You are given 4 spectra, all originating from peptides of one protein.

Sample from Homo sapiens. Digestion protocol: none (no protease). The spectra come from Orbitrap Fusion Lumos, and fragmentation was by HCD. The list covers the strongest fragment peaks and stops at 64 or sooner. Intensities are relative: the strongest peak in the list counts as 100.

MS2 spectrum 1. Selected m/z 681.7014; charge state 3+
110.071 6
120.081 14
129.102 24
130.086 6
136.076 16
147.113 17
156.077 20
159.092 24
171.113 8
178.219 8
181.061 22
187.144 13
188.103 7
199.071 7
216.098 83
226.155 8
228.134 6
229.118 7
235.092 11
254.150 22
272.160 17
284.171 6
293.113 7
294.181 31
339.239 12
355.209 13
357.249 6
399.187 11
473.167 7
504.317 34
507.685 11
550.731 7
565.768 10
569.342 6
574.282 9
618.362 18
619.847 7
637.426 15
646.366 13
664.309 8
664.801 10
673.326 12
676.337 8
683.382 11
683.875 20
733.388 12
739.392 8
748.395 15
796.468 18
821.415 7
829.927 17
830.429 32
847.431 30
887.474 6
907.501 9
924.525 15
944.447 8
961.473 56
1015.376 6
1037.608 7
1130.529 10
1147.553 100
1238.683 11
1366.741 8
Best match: IGTIYEGASNIQLNTIAKH
Confidence: confident, 99%
Matched peaks: 216.098: int(GAS); 830.429: y15++ isotope; 254.150: b3-H2O; 683.875: y13++; 156.077: y1; 796.468: y7; 829.927: y15++; 272.160: b3; 136.076: Imm-Y; 748.395: y14++; 924.525: y8; 355.209: y3; 683.382: y6; 1238.683: y11; 907.501: y8-NH3; 739.392: y14-H2O++; 1366.741: y13; 171.113: b2; 821.415: y15-NH3++; 1037.608: y9; 619.847: y11++; 569.342: y5; 284.171: y2; 110.071: Imm-H

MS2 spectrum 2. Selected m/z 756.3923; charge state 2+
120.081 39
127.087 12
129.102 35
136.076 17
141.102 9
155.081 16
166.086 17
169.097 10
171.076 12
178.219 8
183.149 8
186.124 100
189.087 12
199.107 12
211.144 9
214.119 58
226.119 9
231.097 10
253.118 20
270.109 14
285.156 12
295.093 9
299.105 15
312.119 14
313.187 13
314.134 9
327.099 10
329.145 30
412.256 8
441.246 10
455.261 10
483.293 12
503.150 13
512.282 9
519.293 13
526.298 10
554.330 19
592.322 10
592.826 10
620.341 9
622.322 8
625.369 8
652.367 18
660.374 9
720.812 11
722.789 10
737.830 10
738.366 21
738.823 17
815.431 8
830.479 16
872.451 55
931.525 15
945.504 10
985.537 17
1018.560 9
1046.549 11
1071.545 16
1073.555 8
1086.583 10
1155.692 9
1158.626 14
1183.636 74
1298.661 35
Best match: NVDPTIGYKGITSF
Confidence: confident, 99%
Matched peaks: 186.124: a2; 1183.636: y11; 214.119: b2; 872.451: y8; 120.081: Imm-F; 1298.661: y12; 329.145: b3; 253.118: y2; 652.367: y6; 985.537: y9; 166.086: y1; 136.076: Imm-Y; 1158.626: b11; 312.119: b3-NH3; 171.076: int(TS-H2O); 199.107: int(PT); 189.087: int(TS); 592.826: y11++ isotope; 1086.583: y10; 592.322: y11++; 660.374: int(PTIGYK); 314.134: int(DPT); 622.322: b6-H2O; 815.431: y7

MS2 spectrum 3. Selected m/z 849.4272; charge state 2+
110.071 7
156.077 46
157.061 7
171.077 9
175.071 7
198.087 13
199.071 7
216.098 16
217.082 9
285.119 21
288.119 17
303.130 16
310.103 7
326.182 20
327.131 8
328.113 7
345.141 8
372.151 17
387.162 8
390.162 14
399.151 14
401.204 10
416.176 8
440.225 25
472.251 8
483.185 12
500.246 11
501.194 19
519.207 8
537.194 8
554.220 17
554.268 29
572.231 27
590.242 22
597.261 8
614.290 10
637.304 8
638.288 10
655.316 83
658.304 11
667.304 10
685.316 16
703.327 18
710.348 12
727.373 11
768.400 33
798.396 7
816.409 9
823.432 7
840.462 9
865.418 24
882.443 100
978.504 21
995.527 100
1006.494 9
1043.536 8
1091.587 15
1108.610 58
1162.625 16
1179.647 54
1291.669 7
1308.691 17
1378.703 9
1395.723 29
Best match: SSQSEALLNITNNGIH
Confidence: confident, 99%
Matched peaks: 995.527: y9; 882.443: y8; 655.316: y6; 1108.610: y10; 1179.647: y11; 156.077: y1; 768.400: y7; 554.268: y5; 1395.723: y13; 572.231: b6-H2O; 440.225: y4; 865.418: y8-NH3; 590.242: b6; 978.504: y9-NH3; 285.119: b3-H2O; 326.182: y3; 501.194: b5-H2O; 703.327: b7; 288.119: int(SEA); 372.151: b4-H2O; 1308.691: y12; 685.316: b7-H2O; 1162.625: y11-NH3; 216.098: int(SQ); 303.130: b3; 1091.587: y10-NH3; 390.162: b4; 198.087: int(SQ-H2O); 638.288: y6-NH3; 401.204: int(SEAL); 217.082: int(SE); 816.409: b8; 1378.703: y13-NH3; 519.207: b5; 327.131: int(QSE-H2O); 387.162: int(TNNG); 637.304: y6-H2O; 416.176: int(QSEA); 345.141: int(QSE); 1043.536: b10; 199.071: int(SE-H2O); 1291.669: y12-NH3; 157.061: b2-H2O; 110.071: Imm-H; 175.071: b2; 798.396: b8-H2O

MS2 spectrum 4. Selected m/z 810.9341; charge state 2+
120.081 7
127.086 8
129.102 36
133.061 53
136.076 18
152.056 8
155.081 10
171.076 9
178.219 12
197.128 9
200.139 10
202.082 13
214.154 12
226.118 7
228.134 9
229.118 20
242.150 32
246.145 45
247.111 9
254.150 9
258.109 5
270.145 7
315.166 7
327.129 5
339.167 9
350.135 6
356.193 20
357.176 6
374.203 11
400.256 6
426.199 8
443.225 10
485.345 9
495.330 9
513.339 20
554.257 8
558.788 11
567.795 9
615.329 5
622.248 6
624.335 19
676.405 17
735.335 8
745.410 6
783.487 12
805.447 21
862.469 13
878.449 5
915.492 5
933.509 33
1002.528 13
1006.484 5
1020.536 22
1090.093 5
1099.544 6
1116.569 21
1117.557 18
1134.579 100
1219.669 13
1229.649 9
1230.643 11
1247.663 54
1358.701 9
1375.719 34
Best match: KIGTIYEGASNIQLN
Confidence: confident, 99%
Matched peaks: 1134.579: b11; 1247.663: b12; 133.061: y1; 246.145: y2; 1375.719: b13; 933.509: b9; 242.150: int(IQ); 1020.536: b10; 1116.569: b11-H2O; 805.447: b7; 356.193: y3-H2O; 229.118: y2-NH3; 513.339: b5; 624.335: b12++; 1117.557: b11-NH3; 136.076: Imm-Y; 676.405: b6; 1002.528: b10-H2O; 202.082: int(SN); 1219.669: a12; 862.469: b8; 214.154: int(IQ-CO); 558.788: b11-H2O++; 1230.643: b12-NH3; 374.203: y3; 443.225: int(SNIQ); 1358.701: b13-NH3; 567.795: b11++; 495.330: b5-H2O; 1229.649: b12-H2O; 228.134: y2-H2O; 485.345: a5; 315.166: int(SNI); 350.135: int(YEG); 400.256: b4; 357.176: y3-NH3; 615.329: b12-H2O++; 258.109: int(EGA); 915.492: b9-H2O

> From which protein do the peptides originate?
Short/branched chain specific acyl-CoA dehydrogenase, mitochondrial (ACADSB, P45954).

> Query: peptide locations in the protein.
SSQSEALLNITNNGIH (35-50), NVDPTIGYKGITSF (222-235), KIGTIYEGASNIQLN (408-422), IGTIYEGASNIQLNTIAKH (409-427).

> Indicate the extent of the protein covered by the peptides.
Residues covered: 50; residues in the protein: 432; coverage: 12%.